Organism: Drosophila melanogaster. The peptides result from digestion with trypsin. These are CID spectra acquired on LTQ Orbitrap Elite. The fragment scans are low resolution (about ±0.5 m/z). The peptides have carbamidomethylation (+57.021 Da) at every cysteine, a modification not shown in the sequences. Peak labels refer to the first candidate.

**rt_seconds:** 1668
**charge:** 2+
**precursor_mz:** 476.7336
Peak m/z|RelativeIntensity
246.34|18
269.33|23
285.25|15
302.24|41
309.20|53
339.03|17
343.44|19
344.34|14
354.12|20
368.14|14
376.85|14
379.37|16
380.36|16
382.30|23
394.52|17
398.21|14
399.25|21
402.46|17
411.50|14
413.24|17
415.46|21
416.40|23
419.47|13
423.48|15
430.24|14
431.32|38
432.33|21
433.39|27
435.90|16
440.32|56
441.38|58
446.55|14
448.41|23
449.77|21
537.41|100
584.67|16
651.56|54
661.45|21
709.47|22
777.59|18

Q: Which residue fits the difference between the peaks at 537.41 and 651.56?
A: Peak-to-peak difference 114.15; matches asparagine (N), residue mass 114.04.

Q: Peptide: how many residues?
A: 8 residues in total.

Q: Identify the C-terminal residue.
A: It is arginine (R).

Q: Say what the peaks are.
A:
246.34 → y2
269.33 → y5^2
302.24 → b2
343.44 → y3
398.21 → b3-18
399.25 → b3-17
416.40 → b3
440.32 → y4
537.41 → y5
651.56 → y6

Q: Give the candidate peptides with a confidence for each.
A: WDNPPPAR
Probability correct: 98%

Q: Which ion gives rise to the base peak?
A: m/z 537.41 = y5; the last 5 residues (PPPAR), charge 1+.

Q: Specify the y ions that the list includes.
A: y2, y3, y4, y5 and y6.

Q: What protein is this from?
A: Serine/arginine repetitive matrix protein 1 (Srrm1, Q6AWQ1), residues 555 to 562.

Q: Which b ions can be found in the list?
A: b2 and b3.